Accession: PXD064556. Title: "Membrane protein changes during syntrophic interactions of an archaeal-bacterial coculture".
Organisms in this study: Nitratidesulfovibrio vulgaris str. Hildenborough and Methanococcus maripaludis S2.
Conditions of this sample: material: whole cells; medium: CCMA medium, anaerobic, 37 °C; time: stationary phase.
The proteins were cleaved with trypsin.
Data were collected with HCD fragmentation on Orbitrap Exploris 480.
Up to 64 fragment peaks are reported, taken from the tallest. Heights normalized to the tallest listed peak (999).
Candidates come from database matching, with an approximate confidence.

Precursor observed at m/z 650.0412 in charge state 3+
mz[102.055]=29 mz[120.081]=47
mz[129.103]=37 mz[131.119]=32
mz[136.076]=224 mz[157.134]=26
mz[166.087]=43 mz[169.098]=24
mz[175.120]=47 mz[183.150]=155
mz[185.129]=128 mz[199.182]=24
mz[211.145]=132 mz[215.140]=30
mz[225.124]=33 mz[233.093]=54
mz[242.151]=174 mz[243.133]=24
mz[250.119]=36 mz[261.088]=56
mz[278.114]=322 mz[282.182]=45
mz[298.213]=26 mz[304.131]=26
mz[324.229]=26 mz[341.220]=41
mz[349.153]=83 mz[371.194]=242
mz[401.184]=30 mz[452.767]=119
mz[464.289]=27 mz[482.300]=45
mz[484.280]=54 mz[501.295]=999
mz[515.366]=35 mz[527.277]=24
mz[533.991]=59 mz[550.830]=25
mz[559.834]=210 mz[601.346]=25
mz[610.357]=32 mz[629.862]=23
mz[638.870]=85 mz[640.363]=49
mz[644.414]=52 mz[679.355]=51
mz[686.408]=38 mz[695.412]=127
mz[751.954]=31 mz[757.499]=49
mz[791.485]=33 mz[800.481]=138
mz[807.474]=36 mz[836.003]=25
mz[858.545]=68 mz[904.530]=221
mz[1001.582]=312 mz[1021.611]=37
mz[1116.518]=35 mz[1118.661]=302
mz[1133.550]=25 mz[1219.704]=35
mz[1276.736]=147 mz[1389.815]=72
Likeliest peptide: YNAPIIGTPYTLELVKR (near certain)
Modified residues: none; Monoisotopic mass: 1947.0829 Da; Error: +9.7 ppm; Intensity explained: 51%; Bonds covered: 13 of 16; From protein: Ribonuclease J (rnj, Q6M173); Position in protein: 97-113; Species: Methanococcus maripaludis
Matched peaks: E immonium at 102.055; Y immonium at 136.076; internal-AP at 169.098; y1 at 175.120; internal-PI-CO at 183.150; internal-PI at 211.145; internal-TL at 215.140; internal-LE-H2O at 225.124; internal-LE at 243.133; a2 at 250.119; b2-NH3 at 261.088; b2 at 278.114; internal-API at 282.182; internal-PII at 324.229; b3 at 349.153; internal-PIIGT at 482.300; y4 at 515.366; y14^3 at 533.991; y9-H2O^2 at 550.830; y9^2 at 559.834; y10-H2O^2 at 601.346; y10^2 at 610.357; y11-H2O^2 at 629.862; y11^2 at 638.870; y5 at 644.414; y12-H2O^2 at 686.408; y12^2 at 695.412; y13^2 at 751.954; y6 at 757.499; y14-H2O^2 at 791.485; y14^2 at 800.481; y15^2 at 836.003; y7 at 858.545; y8 at 1021.611; y9 at 1118.661; y10 at 1219.704; y11 at 1276.736; y12 at 1389.815
Probably mixed in: IALPPGYTLVVR, charge 2, m/z 649.90; its peaks: b2 at 185.129; b3 at 298.213; y7 at 807.474; y8 at 904.530; y9 at 1001.582